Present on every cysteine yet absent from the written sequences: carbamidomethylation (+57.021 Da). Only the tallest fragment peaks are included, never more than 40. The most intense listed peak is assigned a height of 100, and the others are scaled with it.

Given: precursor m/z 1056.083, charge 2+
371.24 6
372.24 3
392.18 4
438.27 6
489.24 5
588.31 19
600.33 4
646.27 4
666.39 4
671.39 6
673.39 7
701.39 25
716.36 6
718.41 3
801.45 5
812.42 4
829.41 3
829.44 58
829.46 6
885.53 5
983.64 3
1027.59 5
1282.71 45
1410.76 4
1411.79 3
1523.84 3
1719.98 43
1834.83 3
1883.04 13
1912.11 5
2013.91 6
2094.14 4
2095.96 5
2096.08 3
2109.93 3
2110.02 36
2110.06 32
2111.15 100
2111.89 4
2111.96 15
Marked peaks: 371.24 = y3; 671.39 = y6; 885.53 = y8; 1027.59 = y10; 1282.71 = y13; 1410.76 = y14; 1523.84 = y15; 1719.98 = y17; 1883.04 = y18; 392.18 = b3; 489.24 = b4; 588.31 = b5; 701.39 = b6; 829.44 = b7; 812.42 = b7-NH3; 673.39 = a6; 801.45 = a7; 2111.15 = precursor; 438.27 = internal PVLQ
Match: LDYPVLQPASAATINSVPVR [near certain]
Modified residues: none
Formula: C95H155N25O29
Calculated monoisotopic mass: 2110.1423 Da
Matched intensity: 70%
Taxon: Chryseobacterium nematophagum
Order not shown by the fragments: L1-D2, P8-S10, T13-I14, N15-V17, P18-R20

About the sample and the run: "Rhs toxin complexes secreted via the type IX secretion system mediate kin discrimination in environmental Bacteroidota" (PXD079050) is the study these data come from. The sample was sourced from Chryseobacterium nematophagum. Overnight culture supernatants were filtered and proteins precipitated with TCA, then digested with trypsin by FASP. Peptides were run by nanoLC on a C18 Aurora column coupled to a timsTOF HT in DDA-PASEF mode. Sample conditions: material: culture supernatant (secreted proteins); genotype: wild type; time: overnight culture; extract: TCA precipitation. Enzyme used for proteolysis: trypsin. Which instrument? timsTOF HT.